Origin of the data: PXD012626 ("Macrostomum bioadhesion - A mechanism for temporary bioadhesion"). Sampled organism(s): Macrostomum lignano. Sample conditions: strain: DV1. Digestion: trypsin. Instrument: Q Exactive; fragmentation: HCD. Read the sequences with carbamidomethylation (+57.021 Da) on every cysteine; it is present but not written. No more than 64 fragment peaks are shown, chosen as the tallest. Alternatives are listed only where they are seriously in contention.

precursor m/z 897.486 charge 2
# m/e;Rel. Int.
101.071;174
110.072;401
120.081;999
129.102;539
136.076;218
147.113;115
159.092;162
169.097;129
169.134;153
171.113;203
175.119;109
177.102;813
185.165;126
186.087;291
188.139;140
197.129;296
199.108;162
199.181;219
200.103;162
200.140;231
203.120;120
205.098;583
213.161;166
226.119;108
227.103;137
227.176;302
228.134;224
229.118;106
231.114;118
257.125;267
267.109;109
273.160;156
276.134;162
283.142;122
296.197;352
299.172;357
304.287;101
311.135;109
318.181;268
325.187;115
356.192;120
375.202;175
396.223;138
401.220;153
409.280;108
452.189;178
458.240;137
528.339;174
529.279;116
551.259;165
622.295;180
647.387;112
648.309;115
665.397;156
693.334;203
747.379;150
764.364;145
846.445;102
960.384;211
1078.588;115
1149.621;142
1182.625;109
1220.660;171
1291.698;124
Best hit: GFLGQAAAVNAEHPVVLT (0.90)
PTMs: none; Theoretical neutral mass: 1792.9472 Da; Explained intensity: 44%; Backbone bonds with an ion: 9 of 17; Termini: one end was not made by the enzyme; Residues the ladder does not order: G1-F2, V9-E12, P14-T18
Peaks accounted for:
- 101.071: imm(Q)
- 110.072: imm(H)
- 120.081: imm(F)
- 177.102: a2
- 205.098: b2
- 257.125: int(GQA)
- 296.197: int(PVV)
- 299.172: int(LGQ)
- 318.181: b3
- 356.192: int(AAVN)
- 375.202: b4
- 409.280: int(PVVL)
- 452.189: int(NAEH)
- 528.339: y5
- 647.387: y6-18
- 665.397: y6
- 1078.588: y10
- 1149.621: y11
- 1220.660: y12
- 1291.698: y13